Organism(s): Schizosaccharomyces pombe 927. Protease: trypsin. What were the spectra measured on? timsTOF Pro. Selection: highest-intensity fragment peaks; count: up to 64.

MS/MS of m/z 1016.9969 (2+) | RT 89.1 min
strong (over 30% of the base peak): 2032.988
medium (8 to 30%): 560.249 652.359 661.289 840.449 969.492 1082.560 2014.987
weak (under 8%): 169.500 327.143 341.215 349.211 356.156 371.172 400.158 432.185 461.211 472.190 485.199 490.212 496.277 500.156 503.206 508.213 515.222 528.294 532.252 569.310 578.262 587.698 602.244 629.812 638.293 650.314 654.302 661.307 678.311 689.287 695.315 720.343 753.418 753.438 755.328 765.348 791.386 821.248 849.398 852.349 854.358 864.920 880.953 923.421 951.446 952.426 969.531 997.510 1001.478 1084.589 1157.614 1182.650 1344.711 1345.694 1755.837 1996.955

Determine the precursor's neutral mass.
First m/z − 1.00728, then × 2: 2031.979 Da.

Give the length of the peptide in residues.
Number of residues: 19.

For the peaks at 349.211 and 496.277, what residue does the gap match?
That is a gap of 147.066, so it matches phenylalanine (F) (residue mass 147.068).

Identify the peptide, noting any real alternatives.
{"WSASGAEYVIESTGVFTTK": "99%"}

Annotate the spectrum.
* 349.211 = y3
* 496.277 = y4
* 652.359 = y6
* 753.418 = y7
* 840.449 = y8
* 969.492 = y9
* 1082.560 = y10
* 1344.711 = y12
* 432.185 = b4
* 560.249 = b6
* 689.287 = b7
* 852.349 = b8
* 327.143 = b3-H2O
* 532.252 = a6
* 2032.988 = parent

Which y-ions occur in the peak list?
y3, y4, y6, y7, y8, y9, y10 and y12.

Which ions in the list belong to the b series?
b4, b6, b7 and b8.

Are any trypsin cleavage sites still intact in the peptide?
Zero.